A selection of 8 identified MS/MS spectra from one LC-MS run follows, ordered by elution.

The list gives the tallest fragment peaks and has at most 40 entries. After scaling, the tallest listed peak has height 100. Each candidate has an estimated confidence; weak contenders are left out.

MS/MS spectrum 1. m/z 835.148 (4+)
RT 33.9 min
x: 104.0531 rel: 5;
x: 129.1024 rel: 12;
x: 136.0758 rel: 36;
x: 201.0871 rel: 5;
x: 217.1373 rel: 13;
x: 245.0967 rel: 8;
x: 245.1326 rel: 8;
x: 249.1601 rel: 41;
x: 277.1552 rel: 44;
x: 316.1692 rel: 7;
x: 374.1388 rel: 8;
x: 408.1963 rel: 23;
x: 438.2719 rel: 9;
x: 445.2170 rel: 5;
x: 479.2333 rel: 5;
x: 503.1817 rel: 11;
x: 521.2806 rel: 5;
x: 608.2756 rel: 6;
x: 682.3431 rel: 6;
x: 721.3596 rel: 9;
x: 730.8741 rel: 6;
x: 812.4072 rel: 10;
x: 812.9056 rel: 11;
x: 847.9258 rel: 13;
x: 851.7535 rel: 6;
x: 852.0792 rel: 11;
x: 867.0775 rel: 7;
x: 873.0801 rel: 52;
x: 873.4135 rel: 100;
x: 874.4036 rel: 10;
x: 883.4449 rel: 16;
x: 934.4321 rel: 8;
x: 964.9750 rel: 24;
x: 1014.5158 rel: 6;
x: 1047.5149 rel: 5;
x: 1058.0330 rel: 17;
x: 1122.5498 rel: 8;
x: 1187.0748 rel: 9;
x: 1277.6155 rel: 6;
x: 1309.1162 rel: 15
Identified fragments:
y3 +YKK	438.2719
y5 +ED	682.3431
y7 +HD	934.4321
y8 +L	1047.5149
y12^2	730.8741
y13^2 +Y	812.4072
y14^2 +A	847.9258
y15^2 +A	883.4449
y16^2 +Y	964.9750
y17^2 +V	1014.5158
y18^2 +S	1058.0330
y19^2 +E	1122.5498
y20^2 +E	1187.0748
y22^2 +PM(ox)	1309.1162
y22^3	873.0801
b2 +LY	277.1552
b3 +M	408.1963
b4 +I	521.2806
b6 +AE	721.3596
y1-H2O	129.1024
a2	249.1601
int. AE	201.0871
int. MI-CO	217.1373
int. PM(ox)	245.0967
int. MI	245.1326
int. MIA	316.1692
int. EPM(ox)	374.1388
int. YMIA	479.2333
int. EPM(ox)E	503.1817
imm(M)	104.0531
imm(Y)	136.0758
y13^2+i	812.9056
y22^3+i	873.4135
Candidate: LYMIAEPM(ox)EESVYAAYVEGKLHDEDYKK (prob. 99%)
Intensity explained: 91%; Taxon: Methanococcus maripaludis; Precursor neutral mass: 3336.563 Da

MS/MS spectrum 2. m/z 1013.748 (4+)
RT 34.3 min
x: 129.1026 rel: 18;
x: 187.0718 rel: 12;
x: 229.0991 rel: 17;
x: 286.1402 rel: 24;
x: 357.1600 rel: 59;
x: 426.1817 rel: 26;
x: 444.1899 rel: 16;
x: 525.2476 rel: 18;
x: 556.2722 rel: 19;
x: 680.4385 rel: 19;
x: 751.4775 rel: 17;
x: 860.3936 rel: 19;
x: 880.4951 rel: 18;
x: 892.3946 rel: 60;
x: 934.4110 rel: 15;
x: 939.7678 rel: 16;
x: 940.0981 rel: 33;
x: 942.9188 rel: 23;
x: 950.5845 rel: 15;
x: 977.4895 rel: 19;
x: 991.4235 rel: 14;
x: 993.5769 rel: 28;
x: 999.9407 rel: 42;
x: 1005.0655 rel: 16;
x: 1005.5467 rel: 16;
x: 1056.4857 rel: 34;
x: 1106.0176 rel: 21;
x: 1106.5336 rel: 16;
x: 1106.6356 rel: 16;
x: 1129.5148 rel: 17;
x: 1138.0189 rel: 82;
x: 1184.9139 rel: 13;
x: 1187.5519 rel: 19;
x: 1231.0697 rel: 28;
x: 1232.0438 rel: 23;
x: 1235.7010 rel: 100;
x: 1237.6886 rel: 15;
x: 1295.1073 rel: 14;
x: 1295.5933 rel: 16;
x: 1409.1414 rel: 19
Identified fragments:
y8	977.4895
y15^2	892.3946
y16^2 +T	942.9188
y17^2 +N	999.9407
y18^2 +I	1056.4857
y19^2 +Y	1138.0189
y20^2 +V	1187.5519
y21^2 +S	1231.0697
y22^2 +Q	1295.1073
y24^2 +PM	1409.1414
y24^3	939.7678
b2 +DA	187.0718
b3 +V	286.1402
b6 +AQA	556.2722
b9 +KPV	880.4951
b10 +L	993.5769
b12 +LE	1235.7010
y15-CH4SO^2	860.3936
y16-NH3^2	934.4110
y17-NH3^2	991.4235
y19-CH4SO^2	1106.0176
y19-NH3^2	1129.5148
int. PMQ	357.1600
int. PMQS	444.1899
y24^3+i	940.0981
Candidate: DAVAQAKPVLLEPMQSVYINTPQDYMGDGM(ox)KEINNR (prob. 85%)
Intensity explained: 74%; Taxon: Methanococcus maripaludis; Precursor neutral mass: 4050.963 Da

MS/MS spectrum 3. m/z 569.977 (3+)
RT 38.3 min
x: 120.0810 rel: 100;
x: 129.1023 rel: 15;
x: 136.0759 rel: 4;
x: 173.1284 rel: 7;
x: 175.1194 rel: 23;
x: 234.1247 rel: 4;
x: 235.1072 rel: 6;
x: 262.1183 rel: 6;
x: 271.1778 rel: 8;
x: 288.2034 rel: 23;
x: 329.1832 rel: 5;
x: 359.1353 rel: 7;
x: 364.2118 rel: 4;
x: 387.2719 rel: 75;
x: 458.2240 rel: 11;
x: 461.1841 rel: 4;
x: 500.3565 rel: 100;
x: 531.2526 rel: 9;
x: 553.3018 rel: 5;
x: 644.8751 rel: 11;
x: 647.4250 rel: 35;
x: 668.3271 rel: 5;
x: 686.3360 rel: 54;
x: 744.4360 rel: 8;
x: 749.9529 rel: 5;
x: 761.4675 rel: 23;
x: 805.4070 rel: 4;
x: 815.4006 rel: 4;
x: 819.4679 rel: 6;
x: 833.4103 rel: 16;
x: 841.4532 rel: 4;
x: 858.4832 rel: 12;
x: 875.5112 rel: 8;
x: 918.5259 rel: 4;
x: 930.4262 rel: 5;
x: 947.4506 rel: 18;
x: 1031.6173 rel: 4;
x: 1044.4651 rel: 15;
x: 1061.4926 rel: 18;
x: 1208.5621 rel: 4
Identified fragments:
y1 +R	175.1194
y2 +L	288.2034
y3 +V	387.2719
y4 +L	500.3565
y5 +F	647.4250
y6 +N	761.4675
y7 +N	875.5112
b3 +KAE	329.1832
b4 +E	458.2240
b6 +LD	686.3360
b7 +F	833.4103
b8 +N	947.4506
b9 +N	1061.4926
b9^2	531.2526
b10 +F	1208.5621
y2-NH3	271.1778
y6-NH3	744.4360
y7-NH3	858.4832
b5-H2O	553.3018
b6-H2O	668.3271
b7-H2O	815.4006
b8-NH3	930.4262
b9-NH3	1044.4651
a7	805.4070
int. FN-CO	234.1247
int. FN	262.1183
imm(F)	120.0810
Candidate: KAEELDFNNFLVLR (prob. 99%)
Intensity explained: 88%; Taxon: Methanococcus maripaludis; Precursor neutral mass: 1706.909 Da

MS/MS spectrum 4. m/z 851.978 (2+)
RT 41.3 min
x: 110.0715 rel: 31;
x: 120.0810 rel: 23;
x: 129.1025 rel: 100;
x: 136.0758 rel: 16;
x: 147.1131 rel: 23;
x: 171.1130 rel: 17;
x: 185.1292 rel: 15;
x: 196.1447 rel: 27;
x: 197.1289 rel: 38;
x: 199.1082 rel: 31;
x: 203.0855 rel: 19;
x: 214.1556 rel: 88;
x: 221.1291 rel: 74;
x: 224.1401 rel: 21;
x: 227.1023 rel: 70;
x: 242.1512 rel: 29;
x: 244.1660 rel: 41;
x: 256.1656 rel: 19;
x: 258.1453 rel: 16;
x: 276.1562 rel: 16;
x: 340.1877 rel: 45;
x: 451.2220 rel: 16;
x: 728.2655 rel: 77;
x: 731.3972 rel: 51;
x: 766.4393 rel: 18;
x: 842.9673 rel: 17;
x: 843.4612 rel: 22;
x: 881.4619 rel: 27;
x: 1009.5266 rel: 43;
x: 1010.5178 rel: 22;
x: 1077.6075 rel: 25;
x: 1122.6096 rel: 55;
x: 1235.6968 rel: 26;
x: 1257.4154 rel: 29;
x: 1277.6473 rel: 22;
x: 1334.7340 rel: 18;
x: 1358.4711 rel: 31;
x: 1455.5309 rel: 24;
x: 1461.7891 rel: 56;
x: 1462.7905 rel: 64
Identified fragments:
y1 +K	147.1131
y2 +E	276.1562
y6	766.4393
y7 +D	881.4619
y8 +Q	1009.5266
y9 +L	1122.6096
y10 +I	1235.6968
y12 +PE	1461.7891
y12^2	731.3972
b2 +QL	242.1512
y1-H2O	129.1025
y2-H2O	258.1453
b2-H2O	224.1401
b4-NH3	451.2220
a2	214.1556
prec-H2O^2	842.9673
prec-NH3^2	843.4612
int. LPE	340.1877
imm(Y)	136.0758
y12+i	1462.7905
Candidate: QLPEILQDYTLIEK (prob. 90%)
Intensity explained: 53%; Taxon: Methanococcus maripaludis; Precursor neutral mass: 1701.941 Da

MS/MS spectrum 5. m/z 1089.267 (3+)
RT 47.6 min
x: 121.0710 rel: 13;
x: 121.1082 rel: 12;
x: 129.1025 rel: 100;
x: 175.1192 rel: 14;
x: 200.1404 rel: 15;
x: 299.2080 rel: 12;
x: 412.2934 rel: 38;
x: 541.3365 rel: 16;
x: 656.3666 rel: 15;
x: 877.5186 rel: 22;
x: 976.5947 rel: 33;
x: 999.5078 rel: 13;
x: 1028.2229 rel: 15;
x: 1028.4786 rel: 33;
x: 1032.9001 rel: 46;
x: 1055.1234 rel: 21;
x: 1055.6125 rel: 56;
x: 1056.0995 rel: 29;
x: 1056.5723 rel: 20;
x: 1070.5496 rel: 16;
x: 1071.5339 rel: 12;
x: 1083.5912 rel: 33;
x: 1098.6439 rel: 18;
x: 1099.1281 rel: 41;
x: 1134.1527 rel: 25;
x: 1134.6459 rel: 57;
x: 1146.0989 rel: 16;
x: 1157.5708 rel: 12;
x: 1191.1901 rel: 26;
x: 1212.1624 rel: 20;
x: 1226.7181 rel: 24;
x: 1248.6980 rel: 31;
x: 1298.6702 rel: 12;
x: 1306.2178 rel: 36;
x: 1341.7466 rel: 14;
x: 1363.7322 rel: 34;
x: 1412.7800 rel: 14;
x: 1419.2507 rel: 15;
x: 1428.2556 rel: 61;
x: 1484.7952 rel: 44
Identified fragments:
y1 +R	175.1192
y7	877.5186
y8 +V	976.5947
y10 +HL	1226.7181
y11 +D	1341.7466
y12 +A	1412.7800
y19^2	1055.1234
y20^2 +S	1098.6439
y21^2 +A	1134.1527
b3 +GIK	299.2080
b4 +I	412.2934
b5 +E	541.3365
b6 +D	656.3666
b9 +DDI	999.5078
b10 +A	1070.5496
b11 +S	1157.5708
y26-NH3^2	1419.2507
prec-NH3^3	1083.5912
y21^2+i	1134.6459
Candidate: GIKIEDDDIASPSGKLTIADHLVSLLFIER (prob. 90%)
Intensity explained: 38%; Taxon: Methanococcus maripaludis; Precursor neutral mass: 3264.779 Da

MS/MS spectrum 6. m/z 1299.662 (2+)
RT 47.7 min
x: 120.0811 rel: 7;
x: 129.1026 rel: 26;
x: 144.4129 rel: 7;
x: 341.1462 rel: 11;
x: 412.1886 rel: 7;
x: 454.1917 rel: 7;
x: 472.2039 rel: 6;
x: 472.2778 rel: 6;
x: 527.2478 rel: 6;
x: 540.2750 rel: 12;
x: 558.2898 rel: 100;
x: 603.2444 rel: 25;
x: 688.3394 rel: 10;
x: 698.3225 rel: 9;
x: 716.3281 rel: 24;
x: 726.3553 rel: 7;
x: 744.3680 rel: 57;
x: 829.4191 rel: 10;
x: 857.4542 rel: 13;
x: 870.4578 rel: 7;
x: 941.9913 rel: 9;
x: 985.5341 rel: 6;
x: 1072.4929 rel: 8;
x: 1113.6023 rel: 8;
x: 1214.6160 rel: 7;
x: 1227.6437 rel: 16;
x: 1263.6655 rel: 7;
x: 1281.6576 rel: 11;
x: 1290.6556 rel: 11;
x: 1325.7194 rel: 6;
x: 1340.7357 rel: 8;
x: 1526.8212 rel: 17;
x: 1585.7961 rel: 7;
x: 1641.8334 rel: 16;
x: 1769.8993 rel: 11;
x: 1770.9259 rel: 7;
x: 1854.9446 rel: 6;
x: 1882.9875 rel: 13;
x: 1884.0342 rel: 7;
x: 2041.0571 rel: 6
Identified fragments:
y5	558.2898
y6 +W	744.3680
y7 +I	857.4542
y8 +K	985.5341
y9 +Q	1113.6023
y10 +N	1227.6437
y11 +L	1340.7357
y12 +W	1526.8212
y13 +D	1641.8334
y14 +Q	1769.8993
y15 +L	1882.9875
y15^2	941.9913
y20^2	1214.6160
b5	472.2039
b6 +M	603.2444
b7 +I	716.3281
b8 +L	829.4191
b10 +QD	1072.4929
b16	1854.9446
b17 +W	2041.0571
y1-H2O	129.1026
y5-H2O	540.2750
y6-H2O	726.3553
b5-H2O	454.1917
b7-H2O	698.3225
prec-H2O^2	1290.6556
int. PNE	341.1462
Candidate: GIADDMILQDWLNQKIWPNEAK (prob. 99%)
Intensity explained: 83%; Taxon: Methanococcus maripaludis; Precursor neutral mass: 2597.309 Da

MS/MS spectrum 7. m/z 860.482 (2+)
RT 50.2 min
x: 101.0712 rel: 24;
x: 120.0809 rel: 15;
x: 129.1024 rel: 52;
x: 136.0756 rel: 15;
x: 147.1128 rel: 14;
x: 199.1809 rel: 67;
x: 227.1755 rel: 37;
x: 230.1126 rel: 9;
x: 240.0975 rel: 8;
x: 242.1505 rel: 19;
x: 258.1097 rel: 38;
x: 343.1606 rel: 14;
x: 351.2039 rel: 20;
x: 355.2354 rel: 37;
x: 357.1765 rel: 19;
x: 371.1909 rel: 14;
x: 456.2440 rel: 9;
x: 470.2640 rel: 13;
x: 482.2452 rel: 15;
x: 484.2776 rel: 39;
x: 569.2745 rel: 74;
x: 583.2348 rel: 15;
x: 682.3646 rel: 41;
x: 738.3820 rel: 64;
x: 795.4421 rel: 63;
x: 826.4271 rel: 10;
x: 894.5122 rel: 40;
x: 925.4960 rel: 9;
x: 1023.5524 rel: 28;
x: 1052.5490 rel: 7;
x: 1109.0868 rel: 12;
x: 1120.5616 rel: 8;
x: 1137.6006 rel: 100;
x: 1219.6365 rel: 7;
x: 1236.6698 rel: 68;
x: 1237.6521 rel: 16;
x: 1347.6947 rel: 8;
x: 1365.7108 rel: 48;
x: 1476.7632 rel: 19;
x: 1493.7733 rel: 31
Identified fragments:
y1 +K	147.1128
y3 +GF	351.2039
y4 +M	482.2452
y5 +S	569.2745
y6 +I	682.3646
y7 +L	795.4421
y8 +V	894.5122
y9 +E	1023.5524
y10 +N	1137.6006
y11 +V	1236.6698
y12 +E	1365.7108
y13 +Q	1493.7733
b2 +II	227.1755
b3 +Q	355.2354
b4 +E	484.2776
b7 +VNE	826.4271
b8 +V	925.4960
y1-H2O	129.1024
y10-NH3	1120.5616
y11-NH3	1219.6365
y12-H2O	1347.6947
y13-H2O^2	738.3820
a2	199.1809
int. QE-CO	230.1126
int. QE-H2O	240.0975
int. IQ	242.1505
int. QE	258.1097
int. EVN	343.1606
int. QEV	357.1765
int. IQE	371.1909
int. NEVL	456.2440
int. IQEV	470.2640
imm(Q)	101.0712
imm(F)	120.0809
Candidate: IIQEVNEVLISMGFK (prob. 90%)
Intensity explained: 93%; Taxon: Methanococcus maripaludis; Precursor neutral mass: 1718.949 Da

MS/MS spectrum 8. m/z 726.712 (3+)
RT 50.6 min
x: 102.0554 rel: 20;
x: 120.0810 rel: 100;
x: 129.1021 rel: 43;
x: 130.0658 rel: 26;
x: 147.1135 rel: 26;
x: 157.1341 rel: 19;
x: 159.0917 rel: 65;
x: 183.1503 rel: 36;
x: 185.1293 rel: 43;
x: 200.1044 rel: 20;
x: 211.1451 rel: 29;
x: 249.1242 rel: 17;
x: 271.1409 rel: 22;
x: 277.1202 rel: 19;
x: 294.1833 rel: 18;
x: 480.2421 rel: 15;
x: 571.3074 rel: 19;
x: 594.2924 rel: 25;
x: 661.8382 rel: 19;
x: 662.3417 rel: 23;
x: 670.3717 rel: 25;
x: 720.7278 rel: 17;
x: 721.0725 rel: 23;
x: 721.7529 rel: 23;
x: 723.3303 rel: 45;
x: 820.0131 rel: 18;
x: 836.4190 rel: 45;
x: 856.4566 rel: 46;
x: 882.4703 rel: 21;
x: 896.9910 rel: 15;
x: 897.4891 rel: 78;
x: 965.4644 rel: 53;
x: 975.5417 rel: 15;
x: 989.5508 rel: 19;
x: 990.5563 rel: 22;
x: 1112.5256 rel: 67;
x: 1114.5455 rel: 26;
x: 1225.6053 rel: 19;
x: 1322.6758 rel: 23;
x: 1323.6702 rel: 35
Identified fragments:
y1 +K	147.1135
y2 +F	294.1833
y4 +GE	480.2421
y5 +N	594.2924
y6 +E	723.3303
y7 +I	836.4190
y8 +E	965.4644
y9 +F	1112.5256
y10 +L	1225.6053
y11 +P	1322.6758
y11^2	661.8382
b2 +LA	185.1293
b6	571.3074
b7 +V	670.3717
b8 +W	856.4566
y1-H2O	129.1021
a2	157.1341
int. PL-CO	183.1503
int. PL	211.1451
int. FE-CO	249.1242
int. FE	277.1202
imm(E)	102.0554
imm(F)	120.0810
imm(W)	159.0917
y11^2+i	662.3417
y11+i	1323.6702
Candidate: LAVETGVWPLFEIENGEFK (prob. 99%)
Intensity explained: 72%; Taxon: Methanococcus maripaludis; Precursor neutral mass: 2177.114 Da

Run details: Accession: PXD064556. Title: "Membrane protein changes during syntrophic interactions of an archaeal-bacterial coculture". Species in the dataset: Nitratidesulfovibrio vulgaris str. Hildenborough and Methanococcus maripaludis S2. Experimental condition: treatment: monoculture; material: whole cells; medium: CCMA medium, anaerobic, 37 °C; time: stationary phase. The protease used was trypsin. Precursors were fragmented using HCD; instrument: Orbitrap Exploris 480.